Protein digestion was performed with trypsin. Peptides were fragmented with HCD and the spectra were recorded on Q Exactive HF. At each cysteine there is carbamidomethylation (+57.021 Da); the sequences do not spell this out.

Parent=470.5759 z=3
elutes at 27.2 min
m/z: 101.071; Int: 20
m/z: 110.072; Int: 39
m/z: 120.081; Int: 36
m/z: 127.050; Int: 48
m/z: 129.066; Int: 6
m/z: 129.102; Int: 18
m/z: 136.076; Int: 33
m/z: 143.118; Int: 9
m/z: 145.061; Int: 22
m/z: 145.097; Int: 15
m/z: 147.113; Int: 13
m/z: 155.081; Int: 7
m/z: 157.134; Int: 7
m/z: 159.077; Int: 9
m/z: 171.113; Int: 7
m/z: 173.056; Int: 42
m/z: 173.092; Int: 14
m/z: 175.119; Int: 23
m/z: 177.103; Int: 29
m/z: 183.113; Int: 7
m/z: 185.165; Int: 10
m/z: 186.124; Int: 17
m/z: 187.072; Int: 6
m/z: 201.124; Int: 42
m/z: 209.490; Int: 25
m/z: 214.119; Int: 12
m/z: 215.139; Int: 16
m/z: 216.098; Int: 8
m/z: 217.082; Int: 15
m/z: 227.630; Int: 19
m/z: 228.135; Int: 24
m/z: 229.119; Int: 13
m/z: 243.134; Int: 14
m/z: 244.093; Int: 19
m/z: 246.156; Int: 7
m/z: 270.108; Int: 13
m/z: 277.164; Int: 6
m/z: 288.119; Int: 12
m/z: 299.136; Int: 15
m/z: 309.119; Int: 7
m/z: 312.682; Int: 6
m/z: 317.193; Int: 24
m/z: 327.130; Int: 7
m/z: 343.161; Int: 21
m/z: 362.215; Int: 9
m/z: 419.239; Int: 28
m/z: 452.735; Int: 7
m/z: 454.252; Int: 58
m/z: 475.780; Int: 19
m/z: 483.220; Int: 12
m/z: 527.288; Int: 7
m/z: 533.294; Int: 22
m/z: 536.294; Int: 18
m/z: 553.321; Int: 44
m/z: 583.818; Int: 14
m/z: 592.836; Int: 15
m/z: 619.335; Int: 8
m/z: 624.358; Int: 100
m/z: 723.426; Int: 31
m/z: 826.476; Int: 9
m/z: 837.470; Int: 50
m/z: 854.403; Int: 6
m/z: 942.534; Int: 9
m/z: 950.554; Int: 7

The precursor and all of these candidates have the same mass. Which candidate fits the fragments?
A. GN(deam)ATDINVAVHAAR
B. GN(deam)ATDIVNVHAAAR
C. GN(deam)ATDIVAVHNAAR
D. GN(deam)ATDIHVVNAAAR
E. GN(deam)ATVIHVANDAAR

Pick A, GN(deam)ATDINVAVHAAR. b and y ions that find a matching peak: 20 for A, 14 for B, 12 for C, 12 for D and 8 for E.

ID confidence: 98%
Matched peaks: 624.358 [y6]; 454.252 [y4]; 837.470 [y8]; 553.321 [y5]; 173.056 [b2]; 201.124 [int DI-CO]; 110.072 [Imm-H]; 723.426 [y7]; 419.239 [y8++]; 228.135 [int IN]; 317.193 [y3]; 175.119 [y1]; 145.061 [a2]; 533.294 [y10++]; 343.161 [int DIN]; 227.630 [y4++]; 244.093 [b3]; 475.780 [y9++]; 536.294 [y5-NH3]; 186.124 [int NV-CO]; 145.097 [int AT-CO]; 217.082 [int TD]; 173.092 [int AT]; 583.818 [y11++]; 229.119 [int DI]; 270.108 [int N(deam)AT-H2O]; 214.119 [int NV]; 288.119 [int N(deam)AT]; 159.077 [int N(deam)A-CO]; 362.215 [y7++]; 143.118 [int VA-CO]; 216.098 [a3]; 619.335 [y12++]; 155.081 [int AT-H2O]; 327.130 [b4-H2O]; 246.156 [y2]; 950.554 [y9]; 171.113 [int VA]; 187.072 [int N(deam)A]; 277.164 [y5++]; 312.682 [y6++]